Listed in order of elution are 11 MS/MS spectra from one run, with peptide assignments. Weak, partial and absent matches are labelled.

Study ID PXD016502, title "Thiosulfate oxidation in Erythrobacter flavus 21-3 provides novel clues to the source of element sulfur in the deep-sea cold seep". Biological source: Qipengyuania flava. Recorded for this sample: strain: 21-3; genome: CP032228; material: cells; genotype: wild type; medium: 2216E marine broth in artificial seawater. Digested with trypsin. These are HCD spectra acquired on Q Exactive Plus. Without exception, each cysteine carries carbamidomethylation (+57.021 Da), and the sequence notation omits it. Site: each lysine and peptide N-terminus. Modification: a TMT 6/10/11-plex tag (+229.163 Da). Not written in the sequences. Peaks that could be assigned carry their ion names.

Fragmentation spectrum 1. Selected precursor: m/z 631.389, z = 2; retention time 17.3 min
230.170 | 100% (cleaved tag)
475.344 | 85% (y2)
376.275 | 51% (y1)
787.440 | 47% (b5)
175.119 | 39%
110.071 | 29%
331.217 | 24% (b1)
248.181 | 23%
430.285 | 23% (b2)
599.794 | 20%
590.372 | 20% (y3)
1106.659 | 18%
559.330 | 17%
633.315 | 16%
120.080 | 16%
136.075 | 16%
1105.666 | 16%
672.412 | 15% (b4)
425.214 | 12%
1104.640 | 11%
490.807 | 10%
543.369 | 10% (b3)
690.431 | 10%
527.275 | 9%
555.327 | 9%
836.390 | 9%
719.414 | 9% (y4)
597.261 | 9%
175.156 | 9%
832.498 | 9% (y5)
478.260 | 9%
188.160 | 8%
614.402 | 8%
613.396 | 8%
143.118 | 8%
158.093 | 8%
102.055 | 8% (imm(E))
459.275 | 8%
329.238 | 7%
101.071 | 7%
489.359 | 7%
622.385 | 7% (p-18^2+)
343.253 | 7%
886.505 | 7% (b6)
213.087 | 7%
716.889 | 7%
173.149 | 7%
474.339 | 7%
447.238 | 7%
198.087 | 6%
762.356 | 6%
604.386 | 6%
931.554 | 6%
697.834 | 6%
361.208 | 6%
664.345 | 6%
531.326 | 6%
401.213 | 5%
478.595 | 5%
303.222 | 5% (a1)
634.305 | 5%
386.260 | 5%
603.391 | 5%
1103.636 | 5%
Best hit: TVLEN[Deamidated]VK, probability 0.99
Cleavages seen: 6 of 6; Precursor neutral mass: 1260.763 Da

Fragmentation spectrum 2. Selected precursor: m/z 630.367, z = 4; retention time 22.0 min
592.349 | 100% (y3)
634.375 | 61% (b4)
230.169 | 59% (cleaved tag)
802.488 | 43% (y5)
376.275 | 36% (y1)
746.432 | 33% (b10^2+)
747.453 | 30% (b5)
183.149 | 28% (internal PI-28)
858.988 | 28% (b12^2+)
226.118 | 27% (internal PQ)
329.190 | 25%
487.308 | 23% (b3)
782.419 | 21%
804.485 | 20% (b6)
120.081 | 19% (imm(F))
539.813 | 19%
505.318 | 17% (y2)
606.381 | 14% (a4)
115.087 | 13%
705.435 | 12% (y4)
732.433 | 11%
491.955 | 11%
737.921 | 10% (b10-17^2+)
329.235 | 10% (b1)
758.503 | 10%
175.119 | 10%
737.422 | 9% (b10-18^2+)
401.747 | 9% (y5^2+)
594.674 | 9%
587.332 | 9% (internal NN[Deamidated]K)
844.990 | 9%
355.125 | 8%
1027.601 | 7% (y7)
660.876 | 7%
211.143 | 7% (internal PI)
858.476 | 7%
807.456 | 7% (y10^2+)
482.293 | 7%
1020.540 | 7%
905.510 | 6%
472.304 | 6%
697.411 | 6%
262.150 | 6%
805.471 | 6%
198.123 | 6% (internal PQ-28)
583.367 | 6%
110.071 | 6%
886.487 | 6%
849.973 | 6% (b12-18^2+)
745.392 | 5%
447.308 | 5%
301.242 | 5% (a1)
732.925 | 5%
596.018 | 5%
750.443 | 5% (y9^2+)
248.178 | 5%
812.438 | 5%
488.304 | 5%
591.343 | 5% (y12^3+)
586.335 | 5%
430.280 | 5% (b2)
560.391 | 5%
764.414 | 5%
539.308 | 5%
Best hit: VTGFLGTNN[Deamidated]KPQPISEK, probability 0.75; alternatively VTGFLGTN[Deamidated]NKPQPISEK, probability 0.20
The doubt is over which residue is modified.
Precursor neutral mass: 2517.439 Da

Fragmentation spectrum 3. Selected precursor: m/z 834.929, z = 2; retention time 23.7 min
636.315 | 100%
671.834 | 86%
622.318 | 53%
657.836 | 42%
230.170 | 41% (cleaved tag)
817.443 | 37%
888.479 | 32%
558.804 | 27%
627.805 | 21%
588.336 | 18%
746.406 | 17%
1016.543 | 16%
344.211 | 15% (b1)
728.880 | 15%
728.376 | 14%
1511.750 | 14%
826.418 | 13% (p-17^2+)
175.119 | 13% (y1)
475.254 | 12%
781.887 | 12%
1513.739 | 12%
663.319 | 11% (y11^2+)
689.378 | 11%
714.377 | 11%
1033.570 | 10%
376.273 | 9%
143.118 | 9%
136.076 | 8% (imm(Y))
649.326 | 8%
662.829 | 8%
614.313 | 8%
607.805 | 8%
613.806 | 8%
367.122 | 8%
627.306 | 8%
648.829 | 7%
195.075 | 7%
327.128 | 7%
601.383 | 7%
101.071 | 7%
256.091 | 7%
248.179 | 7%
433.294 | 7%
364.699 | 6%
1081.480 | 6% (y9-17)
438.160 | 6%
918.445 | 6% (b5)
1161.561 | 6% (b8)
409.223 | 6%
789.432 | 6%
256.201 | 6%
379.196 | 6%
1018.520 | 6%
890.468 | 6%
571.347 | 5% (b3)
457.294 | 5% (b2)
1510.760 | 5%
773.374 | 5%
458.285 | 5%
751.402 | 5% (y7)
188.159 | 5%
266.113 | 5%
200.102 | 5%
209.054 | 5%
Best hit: NLNW[Dioxidation]EVSGLYGR, probability 0.40
Precursor neutral mass: 1667.843 Da

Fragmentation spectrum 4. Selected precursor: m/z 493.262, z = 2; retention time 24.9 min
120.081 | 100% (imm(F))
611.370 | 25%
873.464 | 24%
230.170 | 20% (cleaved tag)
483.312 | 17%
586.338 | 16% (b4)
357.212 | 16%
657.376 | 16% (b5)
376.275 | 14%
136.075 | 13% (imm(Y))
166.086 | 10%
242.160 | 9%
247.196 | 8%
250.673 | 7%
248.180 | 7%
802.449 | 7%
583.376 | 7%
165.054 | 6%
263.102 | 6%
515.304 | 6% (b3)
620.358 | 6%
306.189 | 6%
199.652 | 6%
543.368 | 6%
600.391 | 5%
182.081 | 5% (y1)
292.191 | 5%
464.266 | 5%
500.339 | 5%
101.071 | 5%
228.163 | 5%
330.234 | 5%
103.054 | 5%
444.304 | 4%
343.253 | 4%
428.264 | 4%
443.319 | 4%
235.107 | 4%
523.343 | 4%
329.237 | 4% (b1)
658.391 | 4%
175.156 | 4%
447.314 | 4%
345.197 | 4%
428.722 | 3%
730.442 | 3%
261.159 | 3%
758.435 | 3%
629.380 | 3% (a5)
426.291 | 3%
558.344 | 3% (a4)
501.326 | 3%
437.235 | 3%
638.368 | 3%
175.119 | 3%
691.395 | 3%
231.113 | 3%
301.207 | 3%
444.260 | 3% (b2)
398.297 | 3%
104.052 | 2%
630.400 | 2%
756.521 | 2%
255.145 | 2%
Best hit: VDAAAFY, probability 0.65
Precursor neutral mass: 984.509 Da

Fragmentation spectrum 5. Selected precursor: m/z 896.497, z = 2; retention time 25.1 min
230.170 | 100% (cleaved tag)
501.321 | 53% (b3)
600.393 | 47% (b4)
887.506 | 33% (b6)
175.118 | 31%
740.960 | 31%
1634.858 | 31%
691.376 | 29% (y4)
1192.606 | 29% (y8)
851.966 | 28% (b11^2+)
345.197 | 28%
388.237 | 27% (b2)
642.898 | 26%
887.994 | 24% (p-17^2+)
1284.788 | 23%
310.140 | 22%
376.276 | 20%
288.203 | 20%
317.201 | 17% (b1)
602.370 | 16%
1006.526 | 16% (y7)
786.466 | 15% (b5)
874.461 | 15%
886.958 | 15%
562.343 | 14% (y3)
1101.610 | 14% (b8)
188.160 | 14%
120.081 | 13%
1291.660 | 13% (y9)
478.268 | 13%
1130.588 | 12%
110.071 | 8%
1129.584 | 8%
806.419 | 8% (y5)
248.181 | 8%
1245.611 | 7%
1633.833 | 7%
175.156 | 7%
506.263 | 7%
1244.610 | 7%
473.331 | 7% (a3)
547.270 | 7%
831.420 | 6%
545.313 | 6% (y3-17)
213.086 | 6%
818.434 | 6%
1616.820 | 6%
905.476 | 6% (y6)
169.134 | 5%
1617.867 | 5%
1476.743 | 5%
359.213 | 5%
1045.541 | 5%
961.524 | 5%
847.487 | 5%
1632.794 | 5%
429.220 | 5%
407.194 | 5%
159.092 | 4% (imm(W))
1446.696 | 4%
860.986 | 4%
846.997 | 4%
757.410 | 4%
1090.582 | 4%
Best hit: SALVWTVDEKDA, probability 0.99
Cleavages seen: 10 of 11; Precursor neutral mass: 1790.979 Da

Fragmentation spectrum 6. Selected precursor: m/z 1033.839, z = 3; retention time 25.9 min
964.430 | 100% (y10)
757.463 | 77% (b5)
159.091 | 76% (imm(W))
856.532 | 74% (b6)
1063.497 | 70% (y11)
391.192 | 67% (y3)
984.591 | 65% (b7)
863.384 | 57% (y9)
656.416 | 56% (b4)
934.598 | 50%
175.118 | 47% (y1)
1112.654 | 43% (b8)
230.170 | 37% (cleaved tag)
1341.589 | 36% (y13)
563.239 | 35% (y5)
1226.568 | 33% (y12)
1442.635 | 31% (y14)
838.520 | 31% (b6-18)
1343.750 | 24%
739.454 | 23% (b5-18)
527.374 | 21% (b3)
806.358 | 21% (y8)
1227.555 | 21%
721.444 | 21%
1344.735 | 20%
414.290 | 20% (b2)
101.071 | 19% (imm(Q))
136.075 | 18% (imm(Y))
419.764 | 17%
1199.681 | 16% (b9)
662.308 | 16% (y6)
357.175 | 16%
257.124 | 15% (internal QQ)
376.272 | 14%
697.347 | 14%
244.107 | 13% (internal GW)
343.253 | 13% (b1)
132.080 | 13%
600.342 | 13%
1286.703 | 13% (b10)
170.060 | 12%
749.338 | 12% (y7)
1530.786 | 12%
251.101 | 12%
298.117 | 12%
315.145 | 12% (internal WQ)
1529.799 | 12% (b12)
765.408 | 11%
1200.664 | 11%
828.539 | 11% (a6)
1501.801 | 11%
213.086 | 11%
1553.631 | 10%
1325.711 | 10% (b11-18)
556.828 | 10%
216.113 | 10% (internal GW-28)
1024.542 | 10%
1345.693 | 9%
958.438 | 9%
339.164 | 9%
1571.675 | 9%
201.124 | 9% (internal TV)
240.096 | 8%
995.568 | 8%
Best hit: LALETVQQSSGWQTN[Deamidated]YVTGGSVGDTDR, probability 0.90
Cleavages seen: 23 of 26; Precursor neutral mass: 3098.495 Da

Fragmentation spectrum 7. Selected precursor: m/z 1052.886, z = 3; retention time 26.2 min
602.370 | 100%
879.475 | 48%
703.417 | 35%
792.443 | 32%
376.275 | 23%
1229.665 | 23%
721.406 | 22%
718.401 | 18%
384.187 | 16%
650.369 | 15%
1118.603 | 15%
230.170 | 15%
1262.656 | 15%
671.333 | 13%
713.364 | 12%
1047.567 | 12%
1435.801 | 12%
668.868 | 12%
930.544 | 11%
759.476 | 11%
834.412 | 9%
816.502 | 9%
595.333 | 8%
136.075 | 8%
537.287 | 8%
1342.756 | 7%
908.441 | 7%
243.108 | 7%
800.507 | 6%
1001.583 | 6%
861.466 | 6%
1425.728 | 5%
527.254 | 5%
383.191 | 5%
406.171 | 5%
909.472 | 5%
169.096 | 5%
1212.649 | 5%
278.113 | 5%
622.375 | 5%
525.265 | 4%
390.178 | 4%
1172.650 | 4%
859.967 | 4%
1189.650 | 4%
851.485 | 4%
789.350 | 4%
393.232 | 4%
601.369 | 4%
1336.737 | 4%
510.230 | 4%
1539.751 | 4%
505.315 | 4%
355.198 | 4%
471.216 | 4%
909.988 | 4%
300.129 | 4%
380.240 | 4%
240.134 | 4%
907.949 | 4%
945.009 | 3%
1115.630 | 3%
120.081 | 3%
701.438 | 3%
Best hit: not identified
Precursor neutral mass: 3155.636 Da

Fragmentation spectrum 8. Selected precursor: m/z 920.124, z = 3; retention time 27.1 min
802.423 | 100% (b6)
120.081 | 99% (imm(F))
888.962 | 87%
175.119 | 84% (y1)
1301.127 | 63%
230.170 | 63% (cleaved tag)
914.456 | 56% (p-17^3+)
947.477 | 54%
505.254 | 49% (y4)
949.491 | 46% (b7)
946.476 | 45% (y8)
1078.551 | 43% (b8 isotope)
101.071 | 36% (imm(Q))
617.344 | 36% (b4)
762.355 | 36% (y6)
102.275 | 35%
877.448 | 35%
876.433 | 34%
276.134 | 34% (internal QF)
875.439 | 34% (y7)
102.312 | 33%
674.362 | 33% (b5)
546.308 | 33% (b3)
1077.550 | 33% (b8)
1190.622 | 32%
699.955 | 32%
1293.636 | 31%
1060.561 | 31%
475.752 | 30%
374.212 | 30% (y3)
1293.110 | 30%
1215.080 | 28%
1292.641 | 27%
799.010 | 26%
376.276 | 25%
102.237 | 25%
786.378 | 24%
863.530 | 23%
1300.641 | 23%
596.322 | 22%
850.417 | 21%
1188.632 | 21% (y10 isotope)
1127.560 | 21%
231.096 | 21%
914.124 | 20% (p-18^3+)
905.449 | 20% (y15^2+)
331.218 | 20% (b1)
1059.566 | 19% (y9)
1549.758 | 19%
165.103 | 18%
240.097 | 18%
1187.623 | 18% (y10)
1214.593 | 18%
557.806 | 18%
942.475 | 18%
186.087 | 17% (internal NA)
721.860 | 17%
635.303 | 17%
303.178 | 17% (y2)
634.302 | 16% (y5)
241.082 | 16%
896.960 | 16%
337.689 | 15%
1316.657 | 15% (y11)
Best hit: TTNAGQFQLTEEQLAIQEMAQR, carrying a sodium ion in place of a proton (+21.982 Da) at an undetermined site, probability 0.90
Precursor neutral mass: 2757.350 Da

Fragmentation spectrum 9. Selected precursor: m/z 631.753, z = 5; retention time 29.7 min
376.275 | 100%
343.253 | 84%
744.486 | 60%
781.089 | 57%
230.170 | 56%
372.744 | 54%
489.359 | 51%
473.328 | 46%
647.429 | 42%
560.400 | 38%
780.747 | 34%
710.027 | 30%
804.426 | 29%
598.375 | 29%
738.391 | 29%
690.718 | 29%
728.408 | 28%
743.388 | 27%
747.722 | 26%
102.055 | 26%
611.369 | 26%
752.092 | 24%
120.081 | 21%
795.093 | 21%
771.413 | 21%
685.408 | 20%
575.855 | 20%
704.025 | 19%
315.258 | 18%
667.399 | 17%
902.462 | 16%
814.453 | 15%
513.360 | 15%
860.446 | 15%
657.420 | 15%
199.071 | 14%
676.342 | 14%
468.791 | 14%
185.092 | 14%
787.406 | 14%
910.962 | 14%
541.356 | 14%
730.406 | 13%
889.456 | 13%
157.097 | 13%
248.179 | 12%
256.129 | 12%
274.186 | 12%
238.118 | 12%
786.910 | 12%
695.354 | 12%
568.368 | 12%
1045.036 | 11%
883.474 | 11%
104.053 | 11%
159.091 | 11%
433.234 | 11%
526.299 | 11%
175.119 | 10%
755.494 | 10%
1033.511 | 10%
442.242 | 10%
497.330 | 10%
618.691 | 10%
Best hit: no peptide assigned
Precursor neutral mass: 3153.729 Da

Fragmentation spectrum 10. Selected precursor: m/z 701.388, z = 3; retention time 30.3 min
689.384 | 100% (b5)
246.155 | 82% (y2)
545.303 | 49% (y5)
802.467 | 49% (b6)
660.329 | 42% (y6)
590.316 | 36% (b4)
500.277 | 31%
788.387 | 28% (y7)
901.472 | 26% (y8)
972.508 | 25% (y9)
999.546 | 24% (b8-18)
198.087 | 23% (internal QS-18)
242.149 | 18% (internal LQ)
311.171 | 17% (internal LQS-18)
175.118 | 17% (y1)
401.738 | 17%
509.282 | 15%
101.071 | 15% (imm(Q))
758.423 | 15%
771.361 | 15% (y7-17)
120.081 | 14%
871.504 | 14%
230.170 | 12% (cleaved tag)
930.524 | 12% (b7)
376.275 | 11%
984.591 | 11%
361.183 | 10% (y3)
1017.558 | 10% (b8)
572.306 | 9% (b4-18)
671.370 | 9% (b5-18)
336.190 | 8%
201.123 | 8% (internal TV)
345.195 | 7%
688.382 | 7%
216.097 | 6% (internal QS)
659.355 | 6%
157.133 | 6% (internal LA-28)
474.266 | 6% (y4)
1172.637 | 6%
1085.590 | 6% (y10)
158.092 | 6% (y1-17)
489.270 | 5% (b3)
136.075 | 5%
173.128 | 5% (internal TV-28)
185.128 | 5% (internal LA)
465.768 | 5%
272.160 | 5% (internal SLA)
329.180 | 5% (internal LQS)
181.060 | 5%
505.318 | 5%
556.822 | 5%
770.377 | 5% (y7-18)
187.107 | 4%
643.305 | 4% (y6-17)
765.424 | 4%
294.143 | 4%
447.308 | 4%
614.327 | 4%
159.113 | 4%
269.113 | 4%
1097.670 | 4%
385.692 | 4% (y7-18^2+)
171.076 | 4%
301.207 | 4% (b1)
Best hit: AMGTVLQSLALQN[Deamidated]ALDAR, probability 0.99
Cleavages seen: 16 of 17; Precursor neutral mass: 2101.142 Da

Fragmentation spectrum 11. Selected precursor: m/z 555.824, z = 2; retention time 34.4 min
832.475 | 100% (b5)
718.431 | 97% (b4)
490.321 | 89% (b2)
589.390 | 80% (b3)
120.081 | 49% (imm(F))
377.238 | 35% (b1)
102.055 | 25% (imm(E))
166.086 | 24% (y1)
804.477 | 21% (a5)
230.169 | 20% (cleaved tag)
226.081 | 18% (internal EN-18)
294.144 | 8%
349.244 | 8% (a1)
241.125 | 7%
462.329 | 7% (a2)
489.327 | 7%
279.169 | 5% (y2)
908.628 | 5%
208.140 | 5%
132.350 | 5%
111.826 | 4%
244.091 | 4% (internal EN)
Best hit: FIVENLF, probability 0.99
Cleavages seen: 6 of 6; Precursor neutral mass: 1109.633 Da